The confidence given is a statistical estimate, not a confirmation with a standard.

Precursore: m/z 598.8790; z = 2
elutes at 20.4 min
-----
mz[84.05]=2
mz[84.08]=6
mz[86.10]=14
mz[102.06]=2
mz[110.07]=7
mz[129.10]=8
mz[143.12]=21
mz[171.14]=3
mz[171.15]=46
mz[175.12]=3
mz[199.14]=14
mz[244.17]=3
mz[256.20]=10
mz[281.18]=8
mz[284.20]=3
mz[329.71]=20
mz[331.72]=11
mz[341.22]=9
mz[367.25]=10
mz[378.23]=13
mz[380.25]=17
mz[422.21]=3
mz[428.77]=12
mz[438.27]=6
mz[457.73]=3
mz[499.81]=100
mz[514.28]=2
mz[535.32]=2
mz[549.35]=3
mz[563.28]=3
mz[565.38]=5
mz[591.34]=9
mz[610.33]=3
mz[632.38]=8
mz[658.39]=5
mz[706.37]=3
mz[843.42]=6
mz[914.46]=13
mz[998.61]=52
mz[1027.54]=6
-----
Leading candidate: VVPLRPPPPPK, 0.99
PTMs: none | Chemical formula: C58H97N15O12 | Error: -0.6 ppm | Intensity explained: 69% | Cleavages seen: 7 of 10 | Source protein: Cell surface hyaluronidase CEMIP2 (CEMIP2, Q9UHN6) | Protein positions: 32-42 | Species: Homo sapiens
Interpreted peaks: 499.81 y9++ | 998.61 y9+ | 171.15 a2+ | 380.25 b7++ | 199.14 b2+ | 86.10 L/I immonium | 428.77 b8++ | 331.72 b6++ | 367.25 internal PLR | 341.22 y3+ | 632.38 y6+ | 129.10 y1-H2O+ | 438.27 y4+ | 84.08 K-NH3 immonium | 565.38 b5+ | 244.17 y2+ | 549.35 y10++ | 535.32 y5+

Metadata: The sample material stems from Homo sapiens. Sample conditions: run type: fraction series; strain: MHCC97H; material: cells; health: hepatocellular carcinoma; method: Q Exactive, data-dependent LC-MS/MS; fraction: fraction 13. Fragmentation was done with HCD.